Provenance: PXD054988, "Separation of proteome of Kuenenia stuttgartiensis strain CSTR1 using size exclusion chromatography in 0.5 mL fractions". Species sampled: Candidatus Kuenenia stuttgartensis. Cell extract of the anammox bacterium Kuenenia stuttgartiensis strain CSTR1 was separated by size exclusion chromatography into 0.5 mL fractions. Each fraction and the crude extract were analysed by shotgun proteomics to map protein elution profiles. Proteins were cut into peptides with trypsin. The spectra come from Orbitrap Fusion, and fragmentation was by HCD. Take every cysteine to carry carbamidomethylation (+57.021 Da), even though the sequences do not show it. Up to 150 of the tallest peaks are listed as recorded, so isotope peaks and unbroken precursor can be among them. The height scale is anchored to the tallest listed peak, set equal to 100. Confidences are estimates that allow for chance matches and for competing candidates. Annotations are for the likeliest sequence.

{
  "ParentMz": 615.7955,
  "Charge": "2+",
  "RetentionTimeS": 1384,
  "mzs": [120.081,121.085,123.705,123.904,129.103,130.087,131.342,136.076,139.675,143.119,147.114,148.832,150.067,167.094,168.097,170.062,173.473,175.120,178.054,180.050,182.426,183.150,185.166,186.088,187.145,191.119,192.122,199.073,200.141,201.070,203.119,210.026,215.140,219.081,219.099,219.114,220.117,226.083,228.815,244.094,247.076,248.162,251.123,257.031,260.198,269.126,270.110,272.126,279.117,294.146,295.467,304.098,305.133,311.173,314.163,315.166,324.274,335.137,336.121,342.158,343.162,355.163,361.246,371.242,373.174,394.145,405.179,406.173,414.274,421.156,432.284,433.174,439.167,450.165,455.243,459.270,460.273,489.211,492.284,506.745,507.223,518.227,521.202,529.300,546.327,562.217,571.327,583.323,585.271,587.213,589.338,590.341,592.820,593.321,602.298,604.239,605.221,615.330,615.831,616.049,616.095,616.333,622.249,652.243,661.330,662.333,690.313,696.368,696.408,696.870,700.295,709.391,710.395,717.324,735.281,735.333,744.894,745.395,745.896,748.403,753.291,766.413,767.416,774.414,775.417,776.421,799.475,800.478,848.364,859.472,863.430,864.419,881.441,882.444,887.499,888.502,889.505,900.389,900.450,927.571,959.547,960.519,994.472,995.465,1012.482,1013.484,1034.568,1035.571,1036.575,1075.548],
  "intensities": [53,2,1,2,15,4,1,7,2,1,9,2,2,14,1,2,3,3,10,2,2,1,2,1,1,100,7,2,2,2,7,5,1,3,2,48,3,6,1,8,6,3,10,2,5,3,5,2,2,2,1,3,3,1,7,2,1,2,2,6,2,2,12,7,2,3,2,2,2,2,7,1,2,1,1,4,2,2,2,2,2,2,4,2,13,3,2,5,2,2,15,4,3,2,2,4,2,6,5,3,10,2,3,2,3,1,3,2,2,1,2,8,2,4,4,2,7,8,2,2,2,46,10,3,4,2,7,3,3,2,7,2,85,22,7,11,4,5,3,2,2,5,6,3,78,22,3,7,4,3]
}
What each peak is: imm. F 120.081; imm. F+i 121.085; y1-H2O 129.103; y1-NH3 130.087; imm. Y 136.076; y1 147.114; internal NA 186.088; internal TL-CO 187.145; a2 191.119; a2+i 192.122; internal TL 215.140; internal MD-CO 219.081; b2 219.114; b2+i 220.117; internal MD 247.076; internal FM-CO 251.123; y2 260.198; internal FM 279.117; internal MDG 304.098; internal GYN 335.137; internal DGY 336.121; y3 361.246; internal FMD 394.145; internal GYNA 406.173; y4-H2O 414.274; y4 432.284; internal DGYN 450.165; y9(2+) 506.745; y5-NH3 529.300; y5 546.327; y6 709.391; y6+i 710.395; y7-H2O 748.403; y7 766.413; y7+i 767.416; y8-H2O 863.430; y8-NH3 864.419; y8 881.441; y8+i 882.444; y9-H2O 994.472; y9 1012.482; y9+i 1013.484
Assignment: AFMDGYNATLK
Confidence: firm, 99%
Not ruled out: none
Mods: none; Elemental formula: C55H83N13O17S; Calculated monoisotopic mass: 1229.5751 Da; Precursor mass error: +1.1 ppm; Backbone bonds with an ion: 9 of 10; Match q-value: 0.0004; Protein match: Putative fructose-biphosphate aldolase (fba, Q1PYR9); Species: Kuenenia stuttgartiensis; Measured neutral mass: 1229.576 Da; Stretches of unproven order: A1-F2
Probable co-eluting peptide: ENLPGDYEKPLPPFTK (3+), giving b2 244.094; y2 248.162; y4 492.284; y5 589.338; y7 799.475; y8 927.571